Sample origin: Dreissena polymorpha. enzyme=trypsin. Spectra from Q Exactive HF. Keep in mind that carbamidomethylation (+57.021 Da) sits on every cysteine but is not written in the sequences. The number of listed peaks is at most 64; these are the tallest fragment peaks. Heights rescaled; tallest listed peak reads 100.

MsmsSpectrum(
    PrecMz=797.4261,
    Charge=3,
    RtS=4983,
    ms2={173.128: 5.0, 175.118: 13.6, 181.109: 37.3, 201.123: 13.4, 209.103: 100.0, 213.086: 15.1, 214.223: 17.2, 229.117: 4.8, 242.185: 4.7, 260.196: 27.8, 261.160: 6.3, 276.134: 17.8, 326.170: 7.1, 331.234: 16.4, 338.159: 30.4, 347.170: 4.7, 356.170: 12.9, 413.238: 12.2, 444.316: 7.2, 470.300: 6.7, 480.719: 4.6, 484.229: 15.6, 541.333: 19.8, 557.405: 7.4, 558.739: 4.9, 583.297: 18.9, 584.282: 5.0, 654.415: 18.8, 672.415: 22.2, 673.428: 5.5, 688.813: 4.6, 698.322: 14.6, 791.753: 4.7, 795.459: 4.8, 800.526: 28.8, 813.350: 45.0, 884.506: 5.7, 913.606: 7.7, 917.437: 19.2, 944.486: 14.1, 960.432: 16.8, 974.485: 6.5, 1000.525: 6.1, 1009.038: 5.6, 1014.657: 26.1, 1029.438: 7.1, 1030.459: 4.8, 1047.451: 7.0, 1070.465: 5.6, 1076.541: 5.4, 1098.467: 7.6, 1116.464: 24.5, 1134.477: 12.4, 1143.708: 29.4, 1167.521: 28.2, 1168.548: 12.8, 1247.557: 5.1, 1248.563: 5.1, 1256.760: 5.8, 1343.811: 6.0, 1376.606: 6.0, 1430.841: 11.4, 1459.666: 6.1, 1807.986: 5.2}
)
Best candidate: HAFQVDDFSSLETIKDLLAIK, probability 0.99
PTMs: none
Formula: C109H172N26O34
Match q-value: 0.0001
Measured neutral mass: 2389.256 Da
Order not fixed by the main ion series: H1-A2, K15-D16, I20-K21
Peak annotations:
209.103: b2
813.350: b7
181.109: a2
338.159: b3-H2O
1143.708: y10
800.526: y7
260.196: y2
1014.657: y9
1116.464: b10-H2O
672.415: y12^2
917.437: b16^2
583.297: b5
654.415: y6-H2O
276.134: FQ internal
960.432: b8
331.234: y3
484.229: b4
698.322: b6
201.123: SL internal
356.170: b3
1134.477: b10
413.238: DLLA internal
1430.841: y13
913.606: y8
557.405: y5
444.316: y4
1029.438: b9-H2O
1047.451: b9
1459.666: b13-H2O
1343.811: y12
1376.606: b12
1256.760: y11
1009.038: y18-H2O^2
1807.986: y16
1247.557: b11
1248.563: b11 M+1
173.128: SL-CO internal
558.739: b10-H2O^2
229.117: DL internal
347.170: AFQ internal
791.753: precursor-NH3^3
242.185: y2-H2O
480.719: b8^2
688.813: b12^2